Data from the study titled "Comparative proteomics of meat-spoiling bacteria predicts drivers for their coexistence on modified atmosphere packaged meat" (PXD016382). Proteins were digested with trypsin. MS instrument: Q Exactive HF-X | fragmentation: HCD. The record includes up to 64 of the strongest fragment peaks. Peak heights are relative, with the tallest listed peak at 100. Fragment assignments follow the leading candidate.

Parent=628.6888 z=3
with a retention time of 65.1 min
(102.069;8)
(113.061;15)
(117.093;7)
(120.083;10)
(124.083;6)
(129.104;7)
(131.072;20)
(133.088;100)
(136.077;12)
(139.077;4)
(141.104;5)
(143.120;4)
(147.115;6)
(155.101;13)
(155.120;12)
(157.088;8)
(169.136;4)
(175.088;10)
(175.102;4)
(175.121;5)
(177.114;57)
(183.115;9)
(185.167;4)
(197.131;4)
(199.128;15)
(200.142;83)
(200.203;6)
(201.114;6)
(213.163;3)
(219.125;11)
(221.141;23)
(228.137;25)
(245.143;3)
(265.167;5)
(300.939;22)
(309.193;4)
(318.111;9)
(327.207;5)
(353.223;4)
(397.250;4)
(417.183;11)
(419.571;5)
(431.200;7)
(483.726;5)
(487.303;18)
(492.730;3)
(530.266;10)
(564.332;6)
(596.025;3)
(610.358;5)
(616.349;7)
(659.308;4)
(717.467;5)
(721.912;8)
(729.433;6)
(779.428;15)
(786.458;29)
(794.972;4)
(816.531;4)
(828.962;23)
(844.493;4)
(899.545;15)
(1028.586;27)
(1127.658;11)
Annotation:
  175.12 y1 +R
  487.30 y4 +PSK
  616.35 y5 +E
  729.43 y6 +I
  786.46 y7 +G
  899.55 y8 +L
  1028.59 y9 +E
  1127.66 y10 +V
  564.33 y10²⁺
  721.91 y12²⁺ +W[Oxidation]L
  779.43 y13²⁺ +D
  828.96 y14²⁺ +V
  228.14 b2 +NI
  327.21 b3 +V
  309.19 b3-H2O
  200.14 a2
  417.18 int. VDW[Oxidation]
  431.20 int. DW[Oxidation]L
  530.27 int. IVDW[Oxidation]
Best hit: NIVDW[Oxidation]LVELGIEPSKR
ID confidence: medium, 75%